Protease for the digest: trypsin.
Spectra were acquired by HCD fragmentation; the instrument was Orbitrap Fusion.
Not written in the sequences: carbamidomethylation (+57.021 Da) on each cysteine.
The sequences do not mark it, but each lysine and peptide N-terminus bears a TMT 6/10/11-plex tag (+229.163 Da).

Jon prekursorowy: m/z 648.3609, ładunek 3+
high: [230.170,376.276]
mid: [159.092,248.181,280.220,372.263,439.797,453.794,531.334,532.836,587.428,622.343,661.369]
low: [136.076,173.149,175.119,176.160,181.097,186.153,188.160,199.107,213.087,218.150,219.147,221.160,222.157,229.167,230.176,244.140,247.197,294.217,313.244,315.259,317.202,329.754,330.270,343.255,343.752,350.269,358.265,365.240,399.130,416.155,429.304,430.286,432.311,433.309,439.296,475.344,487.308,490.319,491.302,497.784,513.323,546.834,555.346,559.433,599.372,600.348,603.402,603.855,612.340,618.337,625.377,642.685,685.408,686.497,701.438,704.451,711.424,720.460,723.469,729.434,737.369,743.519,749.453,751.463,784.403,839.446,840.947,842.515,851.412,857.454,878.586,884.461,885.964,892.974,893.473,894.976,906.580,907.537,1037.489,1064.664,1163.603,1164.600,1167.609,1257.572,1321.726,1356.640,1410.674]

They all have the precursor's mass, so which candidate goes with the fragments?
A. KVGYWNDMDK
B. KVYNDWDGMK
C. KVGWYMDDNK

A = KVGYWNDMDK. b and y ions matched: 21 for A, 8 for B and 13 for C.

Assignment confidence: 99%
Labelled peaks: [(376.28, "y1"), (491.30, "y2"), (622.34, "y3"), (737.37, "y4"), (851.41, "y5"), (1037.49, "y6"), (1257.57, "y8"), (1356.64, "y9"), (587.43, "b1"), (294.22, "b1²⁺"), (686.50, "b2"), (343.75, "b2²⁺"), (743.52, "b3"), (372.26, "b3²⁺"), (906.58, "b4"), (453.79, "b4²⁺"), (546.83, "b5²⁺"), (603.86, "b6²⁺"), (1321.73, "b7"), (661.37, "b7²⁺"), (784.40, "b9²⁺"), (358.27, "y1-H2O"), (559.43, "a1"), (878.59, "a4"), (642.69, "precursor-NH3³⁺"), (416.16, "internal WND"), (136.08, "imm Y"), (159.09, "imm W"), (230.17, "cleaved tag")]